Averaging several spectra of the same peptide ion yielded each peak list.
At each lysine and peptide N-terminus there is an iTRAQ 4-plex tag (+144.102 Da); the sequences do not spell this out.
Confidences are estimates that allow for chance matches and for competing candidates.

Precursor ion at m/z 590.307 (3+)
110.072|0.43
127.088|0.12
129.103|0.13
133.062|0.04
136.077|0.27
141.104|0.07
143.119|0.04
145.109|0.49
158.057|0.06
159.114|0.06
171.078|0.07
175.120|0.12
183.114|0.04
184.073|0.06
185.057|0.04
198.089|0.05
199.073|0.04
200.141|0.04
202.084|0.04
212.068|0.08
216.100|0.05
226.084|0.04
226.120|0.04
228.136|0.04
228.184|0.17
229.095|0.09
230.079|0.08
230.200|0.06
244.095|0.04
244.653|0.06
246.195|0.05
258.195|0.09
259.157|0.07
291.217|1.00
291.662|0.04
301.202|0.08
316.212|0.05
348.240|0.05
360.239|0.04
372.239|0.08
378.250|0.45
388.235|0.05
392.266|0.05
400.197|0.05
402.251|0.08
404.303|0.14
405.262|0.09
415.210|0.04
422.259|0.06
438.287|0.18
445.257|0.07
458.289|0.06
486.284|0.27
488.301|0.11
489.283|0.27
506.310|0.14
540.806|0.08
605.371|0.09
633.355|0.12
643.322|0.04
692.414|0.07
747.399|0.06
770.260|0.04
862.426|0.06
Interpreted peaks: y1+ at 291.22, y2+ at 378.25, y3+ at 506.31, y5+ at 692.41, b1+ at 258.20, b2+ at 372.24, b3+ at 486.28, b4+ at 633.36, b5+ at 747.40, b6+ at 862.43, y2-H2O+ at 360.24, y3-H2O+ at 488.30, y3-NH3+ at 489.28, y3-H2O++ at 244.65, a1+ at 230.20, a3+ at 458.29, internal NT-H2O at 198.09, internal VQ-CO at 200.14, internal ND-CO at 202.08, internal NT at 216.10, internal VQ at 228.14, internal NN at 229.10, internal ND at 230.08, cleaved tag at 145.11
Top hit: INNFNDNTSVQSK - confident, 99%
Mods: only the fixed ones; Calculated mass: 1767.8995 Da; Cleavages seen: 10 of 12; Order not fixed by the main ion series: N7-T8, S9-V10

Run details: The specimen is from Plasmodium falciparum. Ion dissociation was performed by HCD.